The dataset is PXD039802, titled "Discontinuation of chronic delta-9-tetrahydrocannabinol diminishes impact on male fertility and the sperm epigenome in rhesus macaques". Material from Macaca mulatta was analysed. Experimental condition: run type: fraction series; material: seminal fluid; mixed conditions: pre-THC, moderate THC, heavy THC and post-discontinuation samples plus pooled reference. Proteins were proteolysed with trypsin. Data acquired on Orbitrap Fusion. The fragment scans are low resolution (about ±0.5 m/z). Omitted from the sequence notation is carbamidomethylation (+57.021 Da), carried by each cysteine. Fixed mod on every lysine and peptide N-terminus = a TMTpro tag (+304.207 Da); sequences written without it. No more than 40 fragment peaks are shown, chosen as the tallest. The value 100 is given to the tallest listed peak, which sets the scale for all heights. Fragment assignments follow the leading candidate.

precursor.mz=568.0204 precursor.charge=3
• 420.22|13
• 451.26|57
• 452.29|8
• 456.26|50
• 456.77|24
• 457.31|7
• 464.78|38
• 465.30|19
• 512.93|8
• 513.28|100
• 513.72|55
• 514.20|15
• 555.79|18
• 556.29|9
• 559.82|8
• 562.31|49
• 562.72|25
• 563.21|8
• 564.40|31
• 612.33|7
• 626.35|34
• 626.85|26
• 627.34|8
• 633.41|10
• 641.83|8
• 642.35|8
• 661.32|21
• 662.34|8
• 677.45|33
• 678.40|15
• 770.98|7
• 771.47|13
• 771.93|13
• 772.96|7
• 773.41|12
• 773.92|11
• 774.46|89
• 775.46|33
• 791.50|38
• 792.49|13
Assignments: 451.26 is y1 +K; 564.40 is y2 +L; 677.45 is y3 +L; 791.50 is y4 +N; 464.78 is y5 2+ +H; 641.83 is y8 2+ +QLI; 420.22 is b1 +D; 661.32 is b3 +QL; 774.46 is b4 +I; 456.26 is b5 2+ +H; 513.28 is b6 2+ +N; 626.35 is b8 2+ +LL; 633.41 is a3; 562.31 is precursor-H2O 3+; 452.29 is y1 13C; 662.34 is b3 13C; 678.40 is y3 13C; 775.46 is b4 13C; 792.49 is y4 13C
Best match: DQLIHNLLK, 99%
PTMs: only the fixed ones; Chemical formula: C65[13C]14H134N16[15N]4O20; Calculated monoisotopic mass: 1701.0434 Da; Mass error: -2.4 ppm; Share of listed intensity explained: 68%; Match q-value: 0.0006; Observed mass: 1701.039 Da; Stretches of unproven order: Q2-L3